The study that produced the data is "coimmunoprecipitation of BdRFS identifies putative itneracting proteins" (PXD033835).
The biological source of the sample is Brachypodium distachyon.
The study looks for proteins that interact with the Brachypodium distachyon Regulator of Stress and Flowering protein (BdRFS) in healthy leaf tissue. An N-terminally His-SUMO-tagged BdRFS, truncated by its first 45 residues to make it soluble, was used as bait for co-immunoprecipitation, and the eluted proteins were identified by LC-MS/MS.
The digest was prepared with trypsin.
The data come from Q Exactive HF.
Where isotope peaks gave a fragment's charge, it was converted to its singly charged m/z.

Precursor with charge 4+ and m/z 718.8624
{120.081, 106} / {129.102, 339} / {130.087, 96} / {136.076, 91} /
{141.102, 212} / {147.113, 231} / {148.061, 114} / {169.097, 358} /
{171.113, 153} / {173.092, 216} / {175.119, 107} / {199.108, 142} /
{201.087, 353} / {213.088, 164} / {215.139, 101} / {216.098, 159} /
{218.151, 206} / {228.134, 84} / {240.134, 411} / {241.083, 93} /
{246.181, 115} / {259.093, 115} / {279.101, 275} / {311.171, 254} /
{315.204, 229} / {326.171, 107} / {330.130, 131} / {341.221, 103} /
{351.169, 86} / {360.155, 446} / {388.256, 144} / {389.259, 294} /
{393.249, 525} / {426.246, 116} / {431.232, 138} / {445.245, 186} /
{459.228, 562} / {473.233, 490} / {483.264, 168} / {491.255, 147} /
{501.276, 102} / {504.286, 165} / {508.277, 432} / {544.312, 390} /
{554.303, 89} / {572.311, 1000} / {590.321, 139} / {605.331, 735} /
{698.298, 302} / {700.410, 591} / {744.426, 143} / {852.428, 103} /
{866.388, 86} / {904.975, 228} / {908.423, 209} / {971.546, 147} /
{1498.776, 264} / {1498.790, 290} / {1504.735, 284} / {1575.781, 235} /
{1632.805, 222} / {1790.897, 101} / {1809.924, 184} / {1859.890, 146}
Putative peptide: AEEEPAAPAPTPAAAPETAEGAVATKEPAK [probable, 90%]
Molecular formula: C124H198N32O46
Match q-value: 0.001
Organism: Brachypodium distachyon
Precursor neutral mass: 2871.420 Da
Labelled peaks:
b2 201.087
y1-H2O 129.102
b7 698.298
y15 1498.776
y1 147.113
y3 315.204
y19 2+ 904.975
a2 173.092
y2 218.151
y10 971.546
y7 744.426
b3 330.130
y1-NH3 130.087
b9 866.388